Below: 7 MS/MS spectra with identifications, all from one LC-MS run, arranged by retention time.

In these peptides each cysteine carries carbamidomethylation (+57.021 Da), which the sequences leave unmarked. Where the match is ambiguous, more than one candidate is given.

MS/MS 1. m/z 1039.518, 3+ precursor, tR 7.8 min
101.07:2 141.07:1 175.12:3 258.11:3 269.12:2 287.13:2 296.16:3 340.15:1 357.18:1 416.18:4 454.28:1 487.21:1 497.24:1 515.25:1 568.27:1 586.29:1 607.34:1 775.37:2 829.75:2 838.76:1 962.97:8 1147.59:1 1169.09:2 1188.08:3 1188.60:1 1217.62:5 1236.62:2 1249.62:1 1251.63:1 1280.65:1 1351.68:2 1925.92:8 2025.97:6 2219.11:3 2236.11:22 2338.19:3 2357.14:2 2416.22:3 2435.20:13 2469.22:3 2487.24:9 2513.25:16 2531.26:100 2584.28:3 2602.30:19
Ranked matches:
* GTQEVAPPTPLTPTSHTANTSPRPVSGMER | 90%
Ions assigned:
- 175.12: y(1)
- 775.37: y(7)
- 962.97: y(18) 2+
- 2025.97: y(19)
- 2236.11: y(21)
- 1169.09: y(22) 2+
- 1217.62: y(23) 2+
- 2531.26: y(24)
- 2602.30: y(25)
- 287.13: b(3)
- 416.18: b(4)
- 515.25: b(5)
- 586.29: b(6)
- 2219.11: y(21)-NH3
- 2416.22: y(23)-H2O
- 2513.25: y(24)-H2O
- 2584.28: y(25)-H2O
- 141.07: b(2)-H2O
- 269.12: b(3)-H2O
- 497.24: b(5)-H2O
- 568.27: b(6)-H2O
- 258.11: int(QE)
- 296.16: int(PPT)
- 357.18: int(QEV)
- 607.34: int(PPTPLT)
- 101.07: Q immonium

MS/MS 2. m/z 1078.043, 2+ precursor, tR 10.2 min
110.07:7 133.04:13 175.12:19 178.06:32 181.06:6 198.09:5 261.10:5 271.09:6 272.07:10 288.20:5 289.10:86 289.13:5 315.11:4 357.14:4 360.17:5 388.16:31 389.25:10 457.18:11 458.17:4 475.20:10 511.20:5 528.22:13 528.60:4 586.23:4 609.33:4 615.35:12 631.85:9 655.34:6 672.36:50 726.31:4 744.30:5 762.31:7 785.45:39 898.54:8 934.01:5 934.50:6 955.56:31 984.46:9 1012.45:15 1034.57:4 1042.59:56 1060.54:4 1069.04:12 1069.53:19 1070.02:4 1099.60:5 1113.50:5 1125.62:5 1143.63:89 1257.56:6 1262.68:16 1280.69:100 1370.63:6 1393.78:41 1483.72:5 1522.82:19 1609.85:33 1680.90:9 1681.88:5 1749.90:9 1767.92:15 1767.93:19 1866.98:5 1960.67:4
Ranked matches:
* CQVSASELHTSGILGPETLR | 99%
Ions assigned:
- 175.12: y(1)
- 288.20: y(2)
- 389.25: y(3)
- 615.35: y(5)
- 672.36: y(6)
- 785.45: y(7)
- 898.54: y(8)
- 955.56: y(9)
- 1042.59: y(10)
- 1143.63: y(11)
- 1280.69: y(12)
- 1393.78: y(13)
- 1522.82: y(14)
- 1609.85: y(15)
- 1680.90: y(16)
- 1767.92: y(17)
- 1866.98: y(18)
- 934.01: y(18) 2+
- 289.10: b(2)
- 388.16: b(3)
- 475.20: b(4)
- 762.31: b(7)
- 1012.45: b(9)
- 1113.50: b(10)
- 1257.56: b(12)
- 1370.63: b(13)
- 1483.72: b(14)
- 655.34: y(6)-NH3
- 1125.62: y(11)-H2O
- 1262.68: y(12)-H2O
- 631.85: y(12)-H2O 2+
- 1749.90: y(17)-H2O
- 271.09: b(2)-H2O
- 272.07: b(2)-NH3
- 457.18: b(4)-H2O
- 458.17: b(4)-NH3
- 528.22: b(5)-H2O
- 744.30: b(7)-H2O
- 133.04: a(1)
- 261.10: a(2)
- 360.17: a(3)
- 984.46: a(9)
- 1069.04: parent-H2O 2+
- 1069.53: parent-NH3 2+
- 110.07: H immonium

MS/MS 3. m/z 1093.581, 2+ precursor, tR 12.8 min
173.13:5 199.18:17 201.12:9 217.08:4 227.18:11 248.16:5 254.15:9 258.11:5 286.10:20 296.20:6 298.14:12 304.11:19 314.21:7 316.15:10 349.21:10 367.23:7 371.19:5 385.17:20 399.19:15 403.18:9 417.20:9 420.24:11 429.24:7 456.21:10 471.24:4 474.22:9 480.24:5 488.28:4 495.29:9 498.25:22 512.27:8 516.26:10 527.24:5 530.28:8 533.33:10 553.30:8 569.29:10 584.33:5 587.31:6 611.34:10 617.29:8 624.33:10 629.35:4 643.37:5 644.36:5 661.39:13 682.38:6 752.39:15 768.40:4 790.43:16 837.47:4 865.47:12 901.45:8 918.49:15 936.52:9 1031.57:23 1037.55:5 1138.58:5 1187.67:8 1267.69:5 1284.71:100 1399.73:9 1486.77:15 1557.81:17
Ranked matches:
* LLSDTVASDPGVLQEQLATTK | 99%
Ions assigned:
- 248.16: y(2)
- 349.21: y(3)
- 420.24: y(4)
- 533.33: y(5)
- 661.39: y(6)
- 790.43: y(7)
- 918.49: y(8)
- 1031.57: y(9)
- 1187.67: y(11)
- 1284.71: y(12)
- 1399.73: y(13)
- 1486.77: y(14)
- 1557.81: y(15)
- 227.18: b(2)
- 314.21: b(3)
- 429.24: b(4)
- 530.28: b(5)
- 629.35: b(6)
- 643.37: y(6)-H2O
- 644.36: y(6)-NH3
- 901.45: y(8)-NH3
- 1267.69: y(12)-NH3
- 296.20: b(3)-H2O
- 512.27: b(5)-H2O
- 611.34: b(6)-H2O
- 682.38: b(7)-H2O
- 199.18: a(2)
- 173.13: int(LS-CO)
- 201.12: int(LS)
- 217.08: int(DT)
- 254.15: int(PGV)
- 258.11: int(QE)
- 286.10: int(SDT-H2O)
- 298.14: int(LSD-H2O)
- 304.11: int(SDT)
- 316.15: int(LSD)
- 367.23: int(PGVL)
- 371.19: int(LQE)
- 403.18: int(SDTV)
- 417.20: int(LSDT)
- 495.29: int(PGVLQ)
- 624.33: int(PGVLQE)

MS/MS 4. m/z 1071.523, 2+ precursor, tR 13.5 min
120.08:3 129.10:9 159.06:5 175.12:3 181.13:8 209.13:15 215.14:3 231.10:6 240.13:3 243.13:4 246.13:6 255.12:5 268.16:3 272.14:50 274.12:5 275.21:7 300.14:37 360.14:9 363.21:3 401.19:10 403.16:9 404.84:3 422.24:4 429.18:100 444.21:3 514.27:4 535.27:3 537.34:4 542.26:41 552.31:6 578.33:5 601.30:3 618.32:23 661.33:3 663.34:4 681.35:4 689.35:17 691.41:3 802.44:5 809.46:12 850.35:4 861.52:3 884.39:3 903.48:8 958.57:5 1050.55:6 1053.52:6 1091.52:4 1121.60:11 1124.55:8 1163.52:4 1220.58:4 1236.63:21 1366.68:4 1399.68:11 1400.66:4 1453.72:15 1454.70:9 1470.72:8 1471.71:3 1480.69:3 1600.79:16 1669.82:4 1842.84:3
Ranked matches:
* TEELAQAYDAFTLAPASTSR | 99%
Ions assigned:
- 175.12: y(1)
- 618.32: y(6)
- 689.35: y(7)
- 802.44: y(8)
- 903.48: y(9)
- 1050.55: y(10)
- 1121.60: y(11)
- 1236.63: y(12)
- 1399.68: y(13)
- 1470.72: y(14)
- 1669.82: y(16)
- 231.10: b(2)
- 360.14: b(3)
- 601.30: y(6)-NH3
- 1453.72: y(14)-NH3
- 240.13: int(APA)
- 444.21: int(PASTS)
- 120.08: F immonium

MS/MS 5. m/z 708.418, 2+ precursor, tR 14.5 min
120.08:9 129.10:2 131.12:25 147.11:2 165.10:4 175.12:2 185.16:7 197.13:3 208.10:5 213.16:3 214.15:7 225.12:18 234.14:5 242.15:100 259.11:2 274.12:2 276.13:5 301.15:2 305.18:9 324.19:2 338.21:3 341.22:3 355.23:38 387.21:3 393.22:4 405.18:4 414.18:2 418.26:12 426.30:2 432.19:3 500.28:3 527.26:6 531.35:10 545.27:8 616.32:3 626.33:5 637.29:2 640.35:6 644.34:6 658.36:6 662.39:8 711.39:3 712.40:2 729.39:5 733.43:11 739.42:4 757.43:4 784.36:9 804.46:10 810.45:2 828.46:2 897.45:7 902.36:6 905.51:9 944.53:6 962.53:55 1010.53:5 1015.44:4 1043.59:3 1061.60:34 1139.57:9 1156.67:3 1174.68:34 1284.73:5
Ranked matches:
* LQLVGTAAMLLASK | 99%
Ions assigned:
- 147.11: y(1)
- 234.14: y(2)
- 305.18: y(3)
- 418.26: y(4)
- 531.35: y(5)
- 662.39: y(6)
- 733.43: y(7)
- 804.46: y(8)
- 905.51: y(9)
- 962.53: y(10)
- 1061.60: y(11)
- 1174.68: y(12)
- 242.15: b(2)
- 355.23: b(3)
- 129.10: y(1)-H2O
- 944.53: y(10)-H2O
- 1043.59: y(11)-H2O
- 1156.67: y(12)-H2O
- 1284.73: y(13)-H2O
- 225.12: b(2)-NH3
- 338.21: b(3)-NH3
- 214.15: a(2)
- 185.16: int(LV-CO)
- 213.16: int(LV)
- 274.12: int(AAM)
- 301.15: int(GTAA)
- 341.22: int(QLV)
- 387.21: int(AAML)

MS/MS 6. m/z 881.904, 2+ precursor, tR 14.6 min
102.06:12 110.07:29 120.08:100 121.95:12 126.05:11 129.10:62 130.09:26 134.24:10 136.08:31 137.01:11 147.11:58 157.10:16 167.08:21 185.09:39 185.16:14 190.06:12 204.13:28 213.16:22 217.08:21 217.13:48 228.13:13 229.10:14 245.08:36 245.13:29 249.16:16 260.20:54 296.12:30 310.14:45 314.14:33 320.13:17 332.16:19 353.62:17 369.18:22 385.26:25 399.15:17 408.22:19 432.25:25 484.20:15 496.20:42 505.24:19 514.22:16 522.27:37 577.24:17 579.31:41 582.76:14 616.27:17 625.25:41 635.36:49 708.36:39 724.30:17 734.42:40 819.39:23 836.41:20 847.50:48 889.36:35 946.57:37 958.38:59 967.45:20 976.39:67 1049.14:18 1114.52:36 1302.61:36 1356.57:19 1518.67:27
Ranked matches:
* FPSESTFMQEFGDLK | 99%
Ions assigned:
- 147.11: y(1)
- 260.20: y(2)
- 432.25: y(4)
- 579.31: y(5)
- 708.36: y(6)
- 836.41: y(7)
- 967.45: y(8)
- 1114.52: y(9)
- 1302.61: y(11)
- 1518.67: y(13)
- 245.13: b(2)
- 332.16: b(3)
- 129.10: y(1)-H2O
- 130.09: y(1)-NH3
- 819.39: y(7)-NH3
- 217.13: a(2)
- 320.13: int(FGD)
- 102.06: E immonium
- 120.08: F immonium

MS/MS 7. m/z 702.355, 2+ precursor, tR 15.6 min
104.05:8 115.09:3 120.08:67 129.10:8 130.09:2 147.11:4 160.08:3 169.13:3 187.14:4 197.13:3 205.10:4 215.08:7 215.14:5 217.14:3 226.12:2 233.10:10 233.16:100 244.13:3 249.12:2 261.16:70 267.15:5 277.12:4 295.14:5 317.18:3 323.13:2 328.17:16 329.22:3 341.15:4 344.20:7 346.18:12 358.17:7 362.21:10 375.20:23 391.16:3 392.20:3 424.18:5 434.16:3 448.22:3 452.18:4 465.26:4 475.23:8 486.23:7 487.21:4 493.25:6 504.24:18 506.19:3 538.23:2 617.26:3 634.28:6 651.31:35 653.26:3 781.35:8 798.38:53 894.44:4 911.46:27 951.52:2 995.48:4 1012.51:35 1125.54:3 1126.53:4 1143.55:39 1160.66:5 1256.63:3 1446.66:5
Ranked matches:
* FLMTLFFENNK | 99%
Ions assigned:
- 147.11: y(1)
- 375.20: y(3)
- 504.24: y(4)
- 651.31: y(5)
- 798.38: y(6)
- 911.46: y(7)
- 1012.51: y(8)
- 1256.63: y(10)
- 261.16: b(2)
- 392.20: b(3)
- 493.25: b(4)
- 1143.55: b(9)
- 129.10: y(1)-H2O
- 130.09: y(1)-NH3
- 244.13: y(2)-NH3
- 358.17: y(3)-NH3
- 486.23: y(4)-H2O
- 487.21: y(4)-NH3
- 634.28: y(5)-NH3
- 781.35: y(6)-NH3
- 894.44: y(7)-NH3
- 995.48: y(8)-NH3
- 475.23: b(4)-H2O
- 1125.54: b(9)-H2O
- 1126.53: b(9)-NH3
- 233.16: a(2)
- 465.26: a(4)
- 187.14: int(TL-CO)
- 197.13: int(TL-H2O)
- 205.10: int(MT-CO)
- 215.08: int(MT-H2O)
- 215.14: int(TL)
- 233.10: int(MT)
- 249.12: int(FE-CO)
- 267.15: int(FF-CO)
- 277.12: int(FE)
- 295.14: int(FF)
- 328.17: int(LMT-H2O)
- 344.20: int(TLF-H2O)
- 346.18: int(LMT)
- 362.21: int(TLF)
- 391.16: int(FEN)
- 424.18: int(FFE)
- 538.23: int(FFEN)
- 104.05: M immonium
- 120.08: F immonium

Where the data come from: Sample conditions: material: cells. Proteolysis was carried out with trypsin. The peptides were measured on Orbitrap Fusion Lumos.